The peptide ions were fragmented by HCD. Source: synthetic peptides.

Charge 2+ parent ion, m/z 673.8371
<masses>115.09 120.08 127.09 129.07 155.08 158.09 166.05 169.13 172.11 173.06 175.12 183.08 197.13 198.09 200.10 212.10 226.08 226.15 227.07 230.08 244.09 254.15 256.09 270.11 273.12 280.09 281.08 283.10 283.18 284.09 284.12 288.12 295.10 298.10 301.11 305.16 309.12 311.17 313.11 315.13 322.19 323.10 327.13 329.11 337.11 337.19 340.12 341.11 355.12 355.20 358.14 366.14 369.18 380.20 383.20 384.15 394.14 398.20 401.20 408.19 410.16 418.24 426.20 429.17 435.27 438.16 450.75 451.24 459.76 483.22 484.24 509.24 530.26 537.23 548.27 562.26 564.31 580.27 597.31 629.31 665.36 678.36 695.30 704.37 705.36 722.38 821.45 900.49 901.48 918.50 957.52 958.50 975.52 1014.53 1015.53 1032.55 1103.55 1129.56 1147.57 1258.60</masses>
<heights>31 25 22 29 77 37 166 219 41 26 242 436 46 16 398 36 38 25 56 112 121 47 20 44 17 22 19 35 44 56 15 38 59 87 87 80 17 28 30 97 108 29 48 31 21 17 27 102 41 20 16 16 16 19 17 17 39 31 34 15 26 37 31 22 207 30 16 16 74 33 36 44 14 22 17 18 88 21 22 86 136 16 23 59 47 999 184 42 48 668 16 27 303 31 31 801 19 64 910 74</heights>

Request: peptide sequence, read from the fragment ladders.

The precursor has m/z 673.8371 and charge 2+, which gives a neutral mass of 1345.660 Da.

For the y series, read from the C-terminus and start from water plus a proton (19.018):
y1 175.12: +156.10 = R
y2 322.19: +147.07 = F
y3 435.27: +113.08 = L/I
y4 564.31: +129.04 = E
y5 665.36: +101.05 = T
y6 722.38: +57.02 = G
y7 821.45: +99.07 = V
y8 918.50: +97.05 = P
y9 975.52: +57.02 = G
y10 1032.55: +57.03 = G
y11 1147.57: +115.02 = D
MH+ - last y ion: 199.10 = a gap (could be A + Q, in either order)

b ions: N-terminus first, starting mass one proton (1.007):
b2 200.10: +199.09 = a gap (could be A + Q, in either order)
b3 315.13: +115.03 = D
b 429.17: +114.04 = a gap consistent with N, or G + G

That gives <gap 199.09>DGGPVGTELFR; these steps do not settle the rest. L is written for L/I.

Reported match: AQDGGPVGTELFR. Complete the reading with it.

199.09 Da is AQ, whose residues add up to 199.096.
The peptide's calculated mass is 1345.663 Da.

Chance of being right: 99%
Marked peaks:
imm(F): 120.08
GP-CO internal: 127.09
GP internal: 155.08
y1-NH3: 158.09
PV-CO internal: 169.13
a2: 172.11
DG internal: 173.06
y1: 175.12
b2-NH3: 183.08
PV internal: 197.13
b2: 200.10
GGP internal: 212.10
DGG internal: 230.08
QD internal: 244.09
GPV internal: 254.15
GTE-H2O internal: 270.11
GTE internal: 288.12
b3-NH3: 298.10
QDG internal: 301.11
y2-NH3: 305.16
GGPV internal: 311.17
b3: 315.13
y2: 322.19
DGGP internal: 327.13
b4-NH3: 355.12
PVGT internal: 355.20
QDGG internal: 358.14
GTEL internal: 401.20
y3-NH3: 418.24
b5: 429.17
y3: 435.27
y8-H2O^2: 450.75
y8^2: 459.76
PVGTE internal: 484.24
y4: 564.31
y12-H2O^2: 629.31
y5: 665.36
y6-H2O: 704.37
y6-NH3: 705.36
y6: 722.38
y7: 821.45
y8-H2O: 900.49
y8-NH3: 901.48
y8: 918.50
y9-H2O: 957.52
y9-NH3: 958.50
y9: 975.52
y10-H2O: 1014.53
y10-NH3: 1015.53
y10: 1032.55
y11-H2O: 1129.56
y11: 1147.57
y12-NH3: 1258.60